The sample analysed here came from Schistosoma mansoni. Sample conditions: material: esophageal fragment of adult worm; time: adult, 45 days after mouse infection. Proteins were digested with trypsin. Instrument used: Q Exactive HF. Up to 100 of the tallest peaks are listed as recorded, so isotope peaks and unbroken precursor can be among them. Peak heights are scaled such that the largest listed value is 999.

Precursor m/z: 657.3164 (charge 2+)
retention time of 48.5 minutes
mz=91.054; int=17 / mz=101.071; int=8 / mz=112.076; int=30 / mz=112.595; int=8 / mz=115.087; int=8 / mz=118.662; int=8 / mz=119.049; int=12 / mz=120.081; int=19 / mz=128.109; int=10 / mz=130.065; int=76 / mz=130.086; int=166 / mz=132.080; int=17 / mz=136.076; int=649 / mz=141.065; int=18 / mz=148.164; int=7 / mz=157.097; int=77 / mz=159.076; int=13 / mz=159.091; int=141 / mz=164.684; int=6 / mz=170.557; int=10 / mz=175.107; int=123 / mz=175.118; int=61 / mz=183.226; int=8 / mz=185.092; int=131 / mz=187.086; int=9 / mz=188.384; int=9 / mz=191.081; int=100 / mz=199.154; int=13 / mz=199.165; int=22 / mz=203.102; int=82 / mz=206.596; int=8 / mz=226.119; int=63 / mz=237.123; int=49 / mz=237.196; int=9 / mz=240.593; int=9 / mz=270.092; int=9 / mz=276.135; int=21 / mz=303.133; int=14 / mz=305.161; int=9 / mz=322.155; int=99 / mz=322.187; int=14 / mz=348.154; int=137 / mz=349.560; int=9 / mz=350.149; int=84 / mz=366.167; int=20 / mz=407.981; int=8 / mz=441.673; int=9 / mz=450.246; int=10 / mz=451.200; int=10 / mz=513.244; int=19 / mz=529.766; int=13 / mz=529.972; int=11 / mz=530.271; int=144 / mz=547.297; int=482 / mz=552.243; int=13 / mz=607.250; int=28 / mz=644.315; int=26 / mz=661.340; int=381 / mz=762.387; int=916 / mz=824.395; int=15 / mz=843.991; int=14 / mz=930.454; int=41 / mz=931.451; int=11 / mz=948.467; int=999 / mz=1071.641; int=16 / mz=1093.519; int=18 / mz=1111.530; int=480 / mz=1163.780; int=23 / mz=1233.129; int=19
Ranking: {"TTYWTNPQFR": "very strong, 99%"}
Elemental formula: C61H84N16O17
Calculated monoisotopic mass: 1312.6200 Da
Mass error: -1.4 ppm
Matched intensity: 85%
Backbone bonds with an ion: 8 of 9
Protein: Calpain catalytic domain-containing protein (A0A5K4EZY6)
Precursor neutral mass: 1312.618 Da
Order taken from the database: none
Fragment matches: 101.071: imm Q, 120.081: imm F, 136.076: imm Y, 159.091: imm W, 175.107: a2, 175.118: y1, 185.092: b2-18, 203.102: b2, 226.119: int(PQ), 276.135: int(QF), 305.161: y2-17, 322.155: int(YW-28), 322.187: y2, 348.154: b3-18, 350.149: int(YW), 366.167: b3, 450.246: y3, 451.200: int(TYW), 530.271: y4-17, 547.297: y4, 552.243: b4, 644.315: y5-17, 661.340: y5, 762.387: y6, 930.454: y7-18, 931.451: y7-18 M+1, 948.467: y7, 1093.519: y8-18, 1111.530: y8